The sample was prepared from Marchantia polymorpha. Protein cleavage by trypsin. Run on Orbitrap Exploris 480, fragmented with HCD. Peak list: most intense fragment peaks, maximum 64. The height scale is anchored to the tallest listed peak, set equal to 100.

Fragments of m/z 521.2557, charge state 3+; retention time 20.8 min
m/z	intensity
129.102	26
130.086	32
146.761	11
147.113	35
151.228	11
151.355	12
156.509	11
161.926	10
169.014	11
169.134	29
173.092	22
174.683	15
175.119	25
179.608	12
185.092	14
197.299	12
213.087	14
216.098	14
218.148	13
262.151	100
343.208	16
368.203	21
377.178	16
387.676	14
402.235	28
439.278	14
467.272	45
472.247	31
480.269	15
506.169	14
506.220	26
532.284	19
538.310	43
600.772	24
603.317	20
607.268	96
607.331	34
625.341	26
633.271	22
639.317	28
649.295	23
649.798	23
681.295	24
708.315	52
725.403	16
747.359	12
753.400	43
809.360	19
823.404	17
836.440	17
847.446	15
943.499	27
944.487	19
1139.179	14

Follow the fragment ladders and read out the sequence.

The precursor ion (m/z 521.2557, charge 3+) has a neutral mass of 1560.745 Da.

y ladder, read from the C-terminal end, beginning with water plus a proton (19.018):
y1 175.119: +156.101 = R
y2 262.151: +87.032 = S
y3 377.178: +115.027 = D
y4 506.220: +129.042 = E
y5 607.268: +101.048 = T
y6 708.315: +101.047 = T
y7 809.360: +101.045 = T
Step from the last y ion to MH+: 752.39 = a gap (residues unknown)

The b ions, taken from the N-terminus, build up from a proton (1.007):
b 368.203: +367.196 = a gap (residues unknown)
b 467.272: +99.069 = V
b 538.310: +71.038 = A
b 625.341: +87.031 = S
b 753.400: +128.059 = Q

Reading, N- to C-terminus: <gap 367.196>VASQTTTEDSR (unresolved stretches are given as masses).

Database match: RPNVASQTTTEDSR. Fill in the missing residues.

367.196 Da is RPN, whose residues add up to 367.197.
Calculated mass 1560.749 Da; observed 1560.745 Da.

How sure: 99%
Assigned peaks: 175.119 = y(1) | 216.098 = int SQ | 262.151 = y(2) | 368.203 = b(3) | 377.178 = y(3) | 439.278 = a(4) | 467.272 = b(4) | 506.220 = y(4) | 538.310 = b(5) | 607.268 = y(5) | 607.331 = b(6)-18 | 625.341 = b(6) | 708.315 = y(6) | 725.403 = a(7) | 753.400 = b(7) | 809.360 = y(7) | 836.440 = b(8)-18